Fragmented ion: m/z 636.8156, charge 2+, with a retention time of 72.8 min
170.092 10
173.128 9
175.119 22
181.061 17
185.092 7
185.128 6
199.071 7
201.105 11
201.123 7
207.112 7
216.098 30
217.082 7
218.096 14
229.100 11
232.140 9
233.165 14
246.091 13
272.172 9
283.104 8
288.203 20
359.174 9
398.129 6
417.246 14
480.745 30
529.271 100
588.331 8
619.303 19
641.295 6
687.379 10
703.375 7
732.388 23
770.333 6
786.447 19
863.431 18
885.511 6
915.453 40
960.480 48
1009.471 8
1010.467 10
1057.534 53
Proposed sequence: SQPPMISDELR [99%]
PTMs: none | Theoretical neutral mass: 1271.6180 Da | Precursor mass error: -1.1 ppm | Bond coverage: 8 of 10 | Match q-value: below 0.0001 | Observed mass: 1271.617 Da
Explained peaks: 173.128 int. IS-CO; 175.119 y1+; 199.071 b2-NH3+; 201.105 int. PM-CO; 201.123 int. IS; 216.098 b2+; 229.100 int. PM; 288.203 y2+; 417.246 y3+; 480.745 y8++; 529.271 y9++; 619.303 y5+; 641.295 int. PPMISD; 732.388 y6+; 863.431 y7+; 960.480 y8+; 1057.534 y9+

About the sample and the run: Species listed for the study: Alteromonas macleodii and Ruegeria pomeroyi DSS-3. The sample: strain: DSS-3; material: cells; medium: glucose + acetate. The proteins had been digested by trypsin. MS instrument: Orbitrap Fusion.